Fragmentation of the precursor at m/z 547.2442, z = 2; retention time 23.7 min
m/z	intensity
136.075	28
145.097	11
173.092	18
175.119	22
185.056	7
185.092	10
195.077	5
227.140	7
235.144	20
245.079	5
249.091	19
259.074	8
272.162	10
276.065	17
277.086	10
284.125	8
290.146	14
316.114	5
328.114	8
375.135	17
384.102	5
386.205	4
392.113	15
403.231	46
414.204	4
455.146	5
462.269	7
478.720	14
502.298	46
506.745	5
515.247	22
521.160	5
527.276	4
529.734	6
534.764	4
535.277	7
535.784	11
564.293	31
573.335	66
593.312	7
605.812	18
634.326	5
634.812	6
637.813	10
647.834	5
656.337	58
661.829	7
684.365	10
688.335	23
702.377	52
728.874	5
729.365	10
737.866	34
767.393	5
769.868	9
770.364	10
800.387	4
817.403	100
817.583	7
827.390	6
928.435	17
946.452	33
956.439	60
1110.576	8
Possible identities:
  M[Oxidation]EDEAVLDR (confidence 99%)
PTMs: oxidation on M1
Observed mass: 1092.474 Da
Order not shown by the fragments: none
Peak assignments: 817.403 = y7 | 573.335 = y5 | 702.377 = y6 | 403.231 = y3 | 502.298 = y4 | 946.452 = y8 | 515.247 = precursor-CH4SO(2+) | 175.119 = y1 | 249.091 = a2 | 928.435 = y8-H2O | 392.113 = b3 | 290.146 = y2 | 684.365 = y6-H2O | 277.086 = b2 | 328.114 = b3-CH4SO | 259.074 = b2-H2O | 316.114 = int. DEA | 521.160 = b4 | 245.079 = int. ED | 800.387 = y7-NH3 | 386.205 = y3-NH3

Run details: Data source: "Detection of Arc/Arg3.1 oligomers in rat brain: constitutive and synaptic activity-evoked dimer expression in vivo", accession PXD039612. Material from Rattus norvegicus was analysed. Digestion enzyme: trypsin. Measured on Orbitrap Exploris 480 (HCD).